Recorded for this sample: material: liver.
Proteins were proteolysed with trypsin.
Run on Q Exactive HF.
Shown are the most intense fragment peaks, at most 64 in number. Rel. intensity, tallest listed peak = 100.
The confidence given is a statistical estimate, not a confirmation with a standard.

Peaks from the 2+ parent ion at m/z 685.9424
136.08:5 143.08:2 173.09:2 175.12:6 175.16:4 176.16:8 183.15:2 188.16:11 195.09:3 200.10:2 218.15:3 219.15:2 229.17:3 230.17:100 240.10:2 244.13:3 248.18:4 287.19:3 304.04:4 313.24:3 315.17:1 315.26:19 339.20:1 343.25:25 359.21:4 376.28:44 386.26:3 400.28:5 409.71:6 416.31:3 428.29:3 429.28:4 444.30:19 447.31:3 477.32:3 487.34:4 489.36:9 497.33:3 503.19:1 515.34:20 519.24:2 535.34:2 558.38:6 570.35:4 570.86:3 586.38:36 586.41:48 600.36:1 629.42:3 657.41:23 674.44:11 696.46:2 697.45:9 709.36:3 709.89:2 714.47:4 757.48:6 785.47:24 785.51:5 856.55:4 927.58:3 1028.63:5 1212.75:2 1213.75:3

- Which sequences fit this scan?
  (+229.16)-LTAAAQPLK(+229.16) (99%)

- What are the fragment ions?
  143.08 AA internal | 173.09 TA internal | 200.10 AQ internal | 230.17 intact tag | 244.13 TAA internal | 315.17 TAAA internal | 315.26 a1+ | 339.20 QPL internal | 343.25 b1+ | 376.28 y1+ | 416.31 a2+ | 444.30 b2+ | 487.34 a3+ | 489.36 y2+ | 497.33 b3-H2O+ | 515.34 b3+ | 558.38 a4+ | 586.38 b4+ | 586.41 y3+ | 629.42 a5+ | 657.41 b5+ | 696.46 y4-H2O+ | 697.45 y4-NH3+ | 714.47 y4+ | 757.48 a6+ | 785.47 b6+ | 785.51 y5+ | 856.55 y6+ | 927.58 y7+ | 1028.63 y8+

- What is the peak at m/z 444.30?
  Ion b2+ is the peak at m/z 444.30: the first 2 residues (LT), charge 1+.